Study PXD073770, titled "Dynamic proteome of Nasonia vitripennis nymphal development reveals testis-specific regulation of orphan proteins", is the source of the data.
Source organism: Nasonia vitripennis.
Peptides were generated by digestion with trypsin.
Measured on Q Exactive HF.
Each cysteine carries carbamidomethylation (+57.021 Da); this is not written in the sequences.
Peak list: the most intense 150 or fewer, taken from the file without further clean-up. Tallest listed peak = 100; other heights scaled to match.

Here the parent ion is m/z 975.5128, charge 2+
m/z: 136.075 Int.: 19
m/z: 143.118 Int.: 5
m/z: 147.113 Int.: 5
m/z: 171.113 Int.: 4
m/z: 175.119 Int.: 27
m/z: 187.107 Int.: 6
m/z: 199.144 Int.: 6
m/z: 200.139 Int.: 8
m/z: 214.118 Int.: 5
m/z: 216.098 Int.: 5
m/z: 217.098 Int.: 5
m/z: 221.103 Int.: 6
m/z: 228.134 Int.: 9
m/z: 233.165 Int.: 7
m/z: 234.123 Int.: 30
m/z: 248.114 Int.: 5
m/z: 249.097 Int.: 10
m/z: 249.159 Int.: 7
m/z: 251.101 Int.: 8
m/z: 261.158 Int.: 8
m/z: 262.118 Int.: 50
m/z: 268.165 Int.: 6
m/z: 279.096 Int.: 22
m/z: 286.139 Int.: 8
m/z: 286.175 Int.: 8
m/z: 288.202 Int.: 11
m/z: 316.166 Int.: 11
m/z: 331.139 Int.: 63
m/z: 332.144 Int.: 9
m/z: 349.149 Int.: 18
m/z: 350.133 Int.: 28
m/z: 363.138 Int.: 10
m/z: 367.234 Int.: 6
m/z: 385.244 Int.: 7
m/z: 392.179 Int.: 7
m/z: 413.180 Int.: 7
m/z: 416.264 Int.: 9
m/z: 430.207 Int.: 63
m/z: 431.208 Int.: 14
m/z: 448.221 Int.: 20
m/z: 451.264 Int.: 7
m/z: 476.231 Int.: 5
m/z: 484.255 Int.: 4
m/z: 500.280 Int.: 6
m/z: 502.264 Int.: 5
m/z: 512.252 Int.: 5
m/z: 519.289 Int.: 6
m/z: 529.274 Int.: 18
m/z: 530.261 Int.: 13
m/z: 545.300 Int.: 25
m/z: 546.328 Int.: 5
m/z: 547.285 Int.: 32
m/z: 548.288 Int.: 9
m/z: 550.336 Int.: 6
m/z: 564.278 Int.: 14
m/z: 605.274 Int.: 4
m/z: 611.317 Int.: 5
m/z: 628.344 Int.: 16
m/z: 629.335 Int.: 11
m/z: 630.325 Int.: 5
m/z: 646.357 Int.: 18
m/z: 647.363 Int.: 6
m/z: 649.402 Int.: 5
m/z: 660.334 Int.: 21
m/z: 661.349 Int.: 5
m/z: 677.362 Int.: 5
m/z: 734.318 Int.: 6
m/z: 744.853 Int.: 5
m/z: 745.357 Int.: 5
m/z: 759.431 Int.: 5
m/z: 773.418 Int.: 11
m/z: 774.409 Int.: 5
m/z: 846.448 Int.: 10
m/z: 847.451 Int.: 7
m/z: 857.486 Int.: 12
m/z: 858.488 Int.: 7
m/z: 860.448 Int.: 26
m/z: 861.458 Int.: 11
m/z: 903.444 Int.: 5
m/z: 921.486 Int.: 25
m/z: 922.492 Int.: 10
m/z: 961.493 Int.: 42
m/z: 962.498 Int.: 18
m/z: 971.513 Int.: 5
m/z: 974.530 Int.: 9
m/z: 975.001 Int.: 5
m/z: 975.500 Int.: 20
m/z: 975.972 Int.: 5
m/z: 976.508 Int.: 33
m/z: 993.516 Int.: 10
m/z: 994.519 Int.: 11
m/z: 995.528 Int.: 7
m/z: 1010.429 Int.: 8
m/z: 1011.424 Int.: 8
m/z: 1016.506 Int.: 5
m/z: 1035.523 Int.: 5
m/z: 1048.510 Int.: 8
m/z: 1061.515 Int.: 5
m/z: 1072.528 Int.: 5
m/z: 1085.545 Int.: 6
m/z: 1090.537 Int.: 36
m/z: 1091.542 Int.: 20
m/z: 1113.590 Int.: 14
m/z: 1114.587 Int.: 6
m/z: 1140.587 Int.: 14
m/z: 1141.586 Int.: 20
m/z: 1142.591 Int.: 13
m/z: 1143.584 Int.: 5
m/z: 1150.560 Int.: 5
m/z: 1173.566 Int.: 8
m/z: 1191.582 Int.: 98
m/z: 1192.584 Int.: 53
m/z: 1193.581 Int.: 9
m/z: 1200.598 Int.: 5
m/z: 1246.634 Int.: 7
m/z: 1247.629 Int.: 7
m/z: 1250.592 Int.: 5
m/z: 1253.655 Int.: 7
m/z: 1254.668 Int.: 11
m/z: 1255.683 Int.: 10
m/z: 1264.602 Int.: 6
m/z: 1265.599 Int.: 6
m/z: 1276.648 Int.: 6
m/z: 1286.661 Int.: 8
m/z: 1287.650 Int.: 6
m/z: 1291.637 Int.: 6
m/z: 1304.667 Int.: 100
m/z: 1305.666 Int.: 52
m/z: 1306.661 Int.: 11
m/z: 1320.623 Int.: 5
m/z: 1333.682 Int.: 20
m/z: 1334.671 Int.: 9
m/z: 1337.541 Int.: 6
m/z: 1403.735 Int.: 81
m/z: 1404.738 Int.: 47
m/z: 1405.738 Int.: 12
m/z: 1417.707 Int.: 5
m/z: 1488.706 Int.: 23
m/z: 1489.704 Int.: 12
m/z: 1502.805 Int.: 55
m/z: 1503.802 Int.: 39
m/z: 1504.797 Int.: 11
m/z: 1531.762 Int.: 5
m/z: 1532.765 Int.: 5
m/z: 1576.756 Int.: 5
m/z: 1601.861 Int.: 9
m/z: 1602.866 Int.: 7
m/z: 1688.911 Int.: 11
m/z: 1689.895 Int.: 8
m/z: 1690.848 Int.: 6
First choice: NFSVVVITETSLDEQLR
How sure: 99%
Mods: none
Chemical formula: C85H140N22O30
Calculated monoisotopic mass: 1949.0106 Da
Precursor error: +0.2 ppm
Backbone bonds with an ion: 15 of 16
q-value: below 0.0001
Observed mass: 1949.011 Da
Order not shown by the fragments: N1-F2
Peak identities: 1304.67 [y_11]; 1191.58 [y_10]; 1403.74 [y_12]; 430.21 [b_4-H2O]; 331.14 [b_3-H2O]; 1502.81 [y_13]; 1192.58 [y_10 13C]; 1305.67 [y_11 13C]; 262.12 [b_2]; 1404.74 [y_12 13C]; 961.49 [y_8]; 1503.80 [y_13 13C]; 1090.54 [y_9]; 547.29 [b_5]; 234.12 [a_2]; 175.12 [y_1]; 860.45 [y_7]; 545.30 [y_4]; 660.33 [y_5]; 1091.54 [y_9 13C]; 448.22 [b_4]; 529.27 [b_5-H2O]; 646.36 [b_6]; 349.15 [b_3]; 962.50 [y_8 13C]; 628.34 [b_6-H2O]; 431.21 [b_4-H2O 13C]; 530.26 [b_5-NH3]; 1405.74 [y_12 13C2]; 773.42 [y_6]; 1688.91 [y_15]; 629.34 [b_6-NH3]; 1306.66 [y_11 13C2]; 288.20 [y_2]; 1504.80 [y_13 13C2]; 861.46 [y_7 13C]; 548.29 [b_5 13C]; 1601.86 [y_14]; 332.14 [internal TET]; 416.26 [y_3]; 1193.58 [y_10 13C2]; 286.18 [internal SVV]; 1173.57 [y_10-H2O]; 1286.66 [y_11-H2O]; 1602.87 [y_14 13C]; 385.24 [internal SVVV]; 187.11 [internal SV]; 647.36 [b_6 13C]; 268.17 [internal SVV-H2O]; 199.14 [internal VV]; 519.29 [a_5]; 1072.53 [y_9-H2O]; 971.51 [b_9-H2O]; 759.43 [b_7]